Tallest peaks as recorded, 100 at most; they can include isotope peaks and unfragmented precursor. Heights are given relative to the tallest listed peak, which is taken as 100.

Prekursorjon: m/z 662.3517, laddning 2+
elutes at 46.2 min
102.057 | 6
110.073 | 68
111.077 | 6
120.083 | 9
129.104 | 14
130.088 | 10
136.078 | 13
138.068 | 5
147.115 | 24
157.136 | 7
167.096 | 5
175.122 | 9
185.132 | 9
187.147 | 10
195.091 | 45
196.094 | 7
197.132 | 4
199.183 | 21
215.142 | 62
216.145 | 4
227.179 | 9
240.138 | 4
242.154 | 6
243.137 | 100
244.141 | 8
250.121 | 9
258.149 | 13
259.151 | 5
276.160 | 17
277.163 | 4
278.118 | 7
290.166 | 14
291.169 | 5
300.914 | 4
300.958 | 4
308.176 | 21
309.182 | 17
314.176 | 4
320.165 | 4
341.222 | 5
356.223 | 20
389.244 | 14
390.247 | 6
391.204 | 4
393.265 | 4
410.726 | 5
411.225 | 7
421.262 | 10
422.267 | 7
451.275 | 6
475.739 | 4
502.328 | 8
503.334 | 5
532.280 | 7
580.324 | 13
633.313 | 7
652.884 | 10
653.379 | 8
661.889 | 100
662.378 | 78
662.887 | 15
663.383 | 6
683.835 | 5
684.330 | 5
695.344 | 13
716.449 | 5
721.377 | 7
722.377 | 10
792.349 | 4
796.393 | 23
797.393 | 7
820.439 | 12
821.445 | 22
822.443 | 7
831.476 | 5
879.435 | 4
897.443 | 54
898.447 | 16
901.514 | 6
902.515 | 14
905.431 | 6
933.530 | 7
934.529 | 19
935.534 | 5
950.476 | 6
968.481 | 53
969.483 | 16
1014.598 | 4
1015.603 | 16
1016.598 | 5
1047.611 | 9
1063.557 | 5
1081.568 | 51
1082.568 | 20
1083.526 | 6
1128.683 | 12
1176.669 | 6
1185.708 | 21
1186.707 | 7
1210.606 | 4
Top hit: LELATTDEYIR - 0.99
Calculated mass: 1322.6718 Da
Precursor mass error: +12.9 ppm
Explained intensity: 37%
Backbone bonds with an ion: 9 of 10
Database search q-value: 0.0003
Protein match: Holliday junction branch migration complex subunit RuvA (ruvA, A0A1D2L474)
Residues: 178-188
Species: Brochothrix thermosphacta
Neutral mass: 1322.689 Da
Stretches of unproven order: Y9-I10
What each peak is: [(175.122, "y1"), (451.275, "y3"), (580.324, "y4"), (695.344, "y5"), (796.393, "y6"), (897.443, "y7"), (968.481, "y8"), (1081.568, "y9"), (1210.606, "y10"), (243.137, "b2"), (356.223, "b3"), (879.435, "y7-H2O"), (950.476, "y8-H2O"), (475.739, "y8-H2O++"), (1063.557, "y9-H2O"), (532.280, "y9-H2O++"), (215.142, "a2"), (314.176, "int. ELA"), (102.057, "imm E"), (136.078, "imm Y"), (216.145, "a2 M+1"), (244.141, "b2 M+1"), (797.393, "y6 M+1"), (898.447, "y7 M+1"), (969.483, "y8 M+1"), (1082.568, "y9 M+1")]
Probably co-isolated: HGLIADNVLLEK (2+), giving y1 147.115, b2 195.091, y2 276.160, b3 308.176, y3 389.244, b4 421.262, y4 502.328, b7 721.377, b8 820.439, y8 901.514, b9 933.530, y9 1014.598

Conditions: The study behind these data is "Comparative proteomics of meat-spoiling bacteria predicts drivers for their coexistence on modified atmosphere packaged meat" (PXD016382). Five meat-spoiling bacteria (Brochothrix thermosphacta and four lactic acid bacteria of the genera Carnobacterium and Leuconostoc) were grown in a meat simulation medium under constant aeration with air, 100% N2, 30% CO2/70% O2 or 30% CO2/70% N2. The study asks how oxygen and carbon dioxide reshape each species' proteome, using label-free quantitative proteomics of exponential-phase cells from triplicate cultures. Protease used: trypsin. The measurements used Q Exactive HF-X as the mass spectrometer and HCD for fragmentation.